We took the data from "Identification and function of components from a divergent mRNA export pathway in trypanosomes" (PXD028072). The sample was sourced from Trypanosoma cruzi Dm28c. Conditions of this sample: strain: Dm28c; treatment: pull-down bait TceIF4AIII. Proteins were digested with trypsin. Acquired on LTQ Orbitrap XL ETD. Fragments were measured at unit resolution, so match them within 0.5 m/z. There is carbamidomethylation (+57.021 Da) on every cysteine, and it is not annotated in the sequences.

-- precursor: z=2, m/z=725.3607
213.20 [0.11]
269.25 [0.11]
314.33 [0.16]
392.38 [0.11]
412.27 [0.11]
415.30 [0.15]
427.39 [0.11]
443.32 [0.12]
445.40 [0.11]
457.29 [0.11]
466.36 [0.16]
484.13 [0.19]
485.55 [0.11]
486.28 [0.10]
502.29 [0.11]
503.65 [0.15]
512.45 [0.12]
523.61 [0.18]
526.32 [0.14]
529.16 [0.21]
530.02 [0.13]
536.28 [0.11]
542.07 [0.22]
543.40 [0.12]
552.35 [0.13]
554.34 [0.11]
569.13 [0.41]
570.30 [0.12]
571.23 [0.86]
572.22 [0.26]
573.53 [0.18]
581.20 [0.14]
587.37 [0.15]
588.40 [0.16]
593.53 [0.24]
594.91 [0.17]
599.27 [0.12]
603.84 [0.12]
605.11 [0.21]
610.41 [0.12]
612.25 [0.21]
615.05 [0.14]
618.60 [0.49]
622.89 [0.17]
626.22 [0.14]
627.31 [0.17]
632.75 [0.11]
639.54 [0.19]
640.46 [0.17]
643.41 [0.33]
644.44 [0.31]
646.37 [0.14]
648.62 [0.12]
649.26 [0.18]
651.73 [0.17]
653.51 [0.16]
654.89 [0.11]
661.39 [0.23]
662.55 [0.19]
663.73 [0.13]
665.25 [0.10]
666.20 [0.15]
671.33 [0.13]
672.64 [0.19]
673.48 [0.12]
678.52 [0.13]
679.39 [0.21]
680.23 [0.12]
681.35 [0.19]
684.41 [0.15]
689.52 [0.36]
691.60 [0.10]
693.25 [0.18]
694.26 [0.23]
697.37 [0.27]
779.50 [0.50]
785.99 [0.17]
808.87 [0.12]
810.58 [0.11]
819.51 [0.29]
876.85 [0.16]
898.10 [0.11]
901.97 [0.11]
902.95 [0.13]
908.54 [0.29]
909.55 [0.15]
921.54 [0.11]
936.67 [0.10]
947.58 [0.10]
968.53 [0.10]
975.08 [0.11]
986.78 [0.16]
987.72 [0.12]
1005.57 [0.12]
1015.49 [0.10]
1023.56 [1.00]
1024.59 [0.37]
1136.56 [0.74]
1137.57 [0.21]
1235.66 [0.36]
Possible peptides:
1. TLVLDEADEM(ox)LGK - 99%
Modified residues: oxidation on M10
Formula: C61H104N14O24S
Calculated monoisotopic mass: 1448.7069 Da
Precursor mass error: -0.0 ppm
Matched intensity: 29%
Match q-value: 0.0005
Organism: Trypanosoma cruzi
Observed mass: 1448.707 Da
Peaks accounted for: 314.33 = b3, 427.39 = b4, 512.45 = y9^2, 569.13 = y10^2, 593.53 = y5, 618.60 = y11^2, 653.51 = b6-H2O, 779.50 = y7, 908.54 = y8, 909.55 = y8 13C, 968.53 = b9-H2O, 1005.57 = y9-H2O, 1023.56 = y9, 1024.59 = y9 13C, 1136.56 = y10, 1137.57 = y10 13C, 1235.66 = y11